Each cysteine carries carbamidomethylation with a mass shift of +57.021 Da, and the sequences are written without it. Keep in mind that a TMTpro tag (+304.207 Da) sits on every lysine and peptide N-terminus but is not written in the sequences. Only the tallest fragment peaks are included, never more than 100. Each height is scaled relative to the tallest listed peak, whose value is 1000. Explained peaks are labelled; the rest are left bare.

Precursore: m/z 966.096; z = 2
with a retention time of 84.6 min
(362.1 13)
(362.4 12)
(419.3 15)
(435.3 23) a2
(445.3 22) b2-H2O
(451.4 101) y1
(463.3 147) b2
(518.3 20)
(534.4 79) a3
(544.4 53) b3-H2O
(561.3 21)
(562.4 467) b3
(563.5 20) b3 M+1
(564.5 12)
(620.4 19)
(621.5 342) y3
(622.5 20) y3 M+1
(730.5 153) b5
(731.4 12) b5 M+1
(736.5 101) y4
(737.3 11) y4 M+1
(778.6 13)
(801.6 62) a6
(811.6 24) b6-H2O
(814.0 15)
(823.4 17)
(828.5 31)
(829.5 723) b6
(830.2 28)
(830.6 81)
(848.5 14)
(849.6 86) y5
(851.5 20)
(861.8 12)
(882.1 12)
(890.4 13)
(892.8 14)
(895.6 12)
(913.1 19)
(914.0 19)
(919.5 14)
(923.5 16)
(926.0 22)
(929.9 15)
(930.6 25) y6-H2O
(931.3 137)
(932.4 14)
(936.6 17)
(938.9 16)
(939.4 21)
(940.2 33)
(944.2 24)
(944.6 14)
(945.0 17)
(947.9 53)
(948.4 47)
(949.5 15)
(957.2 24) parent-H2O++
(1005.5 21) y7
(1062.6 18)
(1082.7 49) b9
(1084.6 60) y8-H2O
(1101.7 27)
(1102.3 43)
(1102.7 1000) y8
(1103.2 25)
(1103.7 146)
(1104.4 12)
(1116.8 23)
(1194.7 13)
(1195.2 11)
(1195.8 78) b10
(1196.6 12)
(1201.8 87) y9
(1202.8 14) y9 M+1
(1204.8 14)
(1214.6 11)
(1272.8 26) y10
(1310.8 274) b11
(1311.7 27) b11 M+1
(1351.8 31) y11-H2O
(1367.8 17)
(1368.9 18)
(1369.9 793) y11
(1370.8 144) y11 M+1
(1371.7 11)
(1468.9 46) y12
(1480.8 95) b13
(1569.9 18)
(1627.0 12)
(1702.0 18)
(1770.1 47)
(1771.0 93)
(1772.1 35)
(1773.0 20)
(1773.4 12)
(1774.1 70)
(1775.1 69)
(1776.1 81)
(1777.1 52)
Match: GTVPAVPGVIDGLK
Certainty: almost certain
Mods: only the fixed ones | Matched intensity: 74% | Backbone bonds with an ion: 10 of 13 | Source protein: Deacetylase (Secreted protein) (KY5_6402c, A0A291QHY7) | Protein positions: 236-249 | Organism: Streptomyces formicae

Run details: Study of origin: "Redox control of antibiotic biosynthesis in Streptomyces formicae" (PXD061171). organism=Streptomyces formicae. The proteins had been digested by trypsin. Spectra were recorded on Orbitrap Eclipse using CID fragmentation. The fragment scans are low resolution (about ±0.5 m/z).